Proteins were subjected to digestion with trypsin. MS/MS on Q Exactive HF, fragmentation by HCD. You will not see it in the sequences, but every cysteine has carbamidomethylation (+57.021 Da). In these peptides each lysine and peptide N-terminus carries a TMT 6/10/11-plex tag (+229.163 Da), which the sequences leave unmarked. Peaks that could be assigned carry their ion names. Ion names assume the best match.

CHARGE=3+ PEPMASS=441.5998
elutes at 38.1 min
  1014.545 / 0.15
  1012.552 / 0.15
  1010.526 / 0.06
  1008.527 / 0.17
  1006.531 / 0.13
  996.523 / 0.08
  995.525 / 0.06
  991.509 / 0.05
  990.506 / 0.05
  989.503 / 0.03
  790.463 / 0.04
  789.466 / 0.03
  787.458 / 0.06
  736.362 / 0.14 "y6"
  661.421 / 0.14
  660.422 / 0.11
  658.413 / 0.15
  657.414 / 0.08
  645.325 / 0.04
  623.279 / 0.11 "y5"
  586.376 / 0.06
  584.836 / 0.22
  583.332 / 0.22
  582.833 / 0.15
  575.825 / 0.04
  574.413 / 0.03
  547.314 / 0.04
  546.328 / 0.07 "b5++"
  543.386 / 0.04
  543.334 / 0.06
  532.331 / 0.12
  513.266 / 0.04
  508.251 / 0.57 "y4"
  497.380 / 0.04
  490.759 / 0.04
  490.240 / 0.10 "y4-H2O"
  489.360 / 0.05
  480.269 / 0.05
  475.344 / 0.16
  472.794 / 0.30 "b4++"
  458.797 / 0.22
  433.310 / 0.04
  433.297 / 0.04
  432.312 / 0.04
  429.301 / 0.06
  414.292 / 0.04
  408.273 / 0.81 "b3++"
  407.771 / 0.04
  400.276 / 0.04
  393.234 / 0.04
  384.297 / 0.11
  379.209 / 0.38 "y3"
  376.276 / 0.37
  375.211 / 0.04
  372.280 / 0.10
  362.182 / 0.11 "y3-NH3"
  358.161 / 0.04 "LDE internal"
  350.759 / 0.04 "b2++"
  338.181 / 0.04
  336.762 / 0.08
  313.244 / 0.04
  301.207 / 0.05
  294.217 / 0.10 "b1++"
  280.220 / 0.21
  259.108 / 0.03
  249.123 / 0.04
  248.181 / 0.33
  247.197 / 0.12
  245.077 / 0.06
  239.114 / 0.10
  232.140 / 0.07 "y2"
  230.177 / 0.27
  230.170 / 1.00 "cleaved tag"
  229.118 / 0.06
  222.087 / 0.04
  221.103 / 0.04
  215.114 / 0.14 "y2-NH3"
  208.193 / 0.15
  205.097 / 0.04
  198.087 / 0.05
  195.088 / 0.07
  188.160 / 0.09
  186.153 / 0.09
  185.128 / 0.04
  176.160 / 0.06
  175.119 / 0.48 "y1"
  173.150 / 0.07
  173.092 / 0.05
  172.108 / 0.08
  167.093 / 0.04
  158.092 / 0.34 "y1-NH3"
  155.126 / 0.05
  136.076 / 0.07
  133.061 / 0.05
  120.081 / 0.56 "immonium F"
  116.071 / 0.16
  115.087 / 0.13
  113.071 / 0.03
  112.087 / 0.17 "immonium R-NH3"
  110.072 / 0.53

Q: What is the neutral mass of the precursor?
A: It comes to 1321.778 Da, via (m/z − 1.00728) × 3.

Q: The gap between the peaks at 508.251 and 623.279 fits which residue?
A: That is a gap of 115.028, so it matches aspartate (D) (residue mass 115.027).

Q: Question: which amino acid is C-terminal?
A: Arginine (R)

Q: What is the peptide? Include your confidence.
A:
1. KLDEFGR (almost certain)

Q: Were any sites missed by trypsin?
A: 1 found, after K1.

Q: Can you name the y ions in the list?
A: y1, y2, y3, y4, y5 and y6.